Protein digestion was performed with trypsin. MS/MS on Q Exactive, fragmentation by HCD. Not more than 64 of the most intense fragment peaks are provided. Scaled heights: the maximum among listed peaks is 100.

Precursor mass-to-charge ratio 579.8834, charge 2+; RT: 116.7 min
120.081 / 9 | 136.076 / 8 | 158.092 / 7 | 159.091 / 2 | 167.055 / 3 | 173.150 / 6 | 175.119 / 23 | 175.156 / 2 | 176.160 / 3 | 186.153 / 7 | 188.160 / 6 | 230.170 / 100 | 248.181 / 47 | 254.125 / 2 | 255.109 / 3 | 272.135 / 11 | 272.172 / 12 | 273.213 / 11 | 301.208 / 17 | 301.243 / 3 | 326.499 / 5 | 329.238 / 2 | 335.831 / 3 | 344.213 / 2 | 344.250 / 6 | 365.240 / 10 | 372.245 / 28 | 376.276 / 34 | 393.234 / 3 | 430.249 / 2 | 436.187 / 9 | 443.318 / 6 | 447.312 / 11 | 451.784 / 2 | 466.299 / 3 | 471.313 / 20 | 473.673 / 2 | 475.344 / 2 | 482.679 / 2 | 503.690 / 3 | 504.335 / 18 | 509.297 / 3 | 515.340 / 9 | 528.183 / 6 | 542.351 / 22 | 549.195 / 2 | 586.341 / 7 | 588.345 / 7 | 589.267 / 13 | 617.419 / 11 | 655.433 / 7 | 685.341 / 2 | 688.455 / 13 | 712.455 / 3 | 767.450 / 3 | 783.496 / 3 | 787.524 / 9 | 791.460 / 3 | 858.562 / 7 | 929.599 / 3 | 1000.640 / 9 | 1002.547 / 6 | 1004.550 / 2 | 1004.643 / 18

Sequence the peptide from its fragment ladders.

Precursor at m/z 579.8834 and 2+, hence neutral mass 1157.752 Da.

Start at 19.018 (water plus a proton) and follow the y series from the C-terminus:
y1 376.276: +357.258 = K(+229.16)
y2 447.312: +71.036 = A
y3 504.335: +57.023 = G
y4 617.419: +113.084 = L/I
y5 688.455: +71.036 = A
y6 787.524: +99.069 = V
y7 858.562: +71.038 = A
Subtract the last y ion from the whole peptide (MH+): 300.20 = A with the terminal +229.16

b series, read from the N-terminus, starting from a proton (1.007):
b1 301.208: +300.201 = A with the terminal +229.16
b2 372.245: +71.037 = A
b3 471.313: +99.068 = V
b4 542.351: +71.038 = A
b5 655.433: +113.082 = L/I
b6 712.455: +57.022 = G
b7 783.496: +71.041 = A
Last b ion to MH+ minus water: 357.25 = K(+229.16)

The match is the peptide [TMT6plex]-AAVALGAK[TMT6plex]. Its calculated mass is 1157.754 Da. The mass differences alone cannot distinguish L from I.

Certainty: very high, 99%
Fragment assignments: 230.170 = intact tag | 273.213 = a(1) | 301.208 = b(1) | 344.250 = a(2) | 372.245 = b(2) | 376.276 = y(1) | 443.318 = a(3) | 447.312 = y(2) | 471.313 = b(3) | 504.335 = y(3) | 542.351 = b(4) | 617.419 = y(4) | 655.433 = b(5) | 688.455 = y(5) | 712.455 = b(6) | 783.496 = b(7) | 787.524 = y(6) | 858.562 = y(7)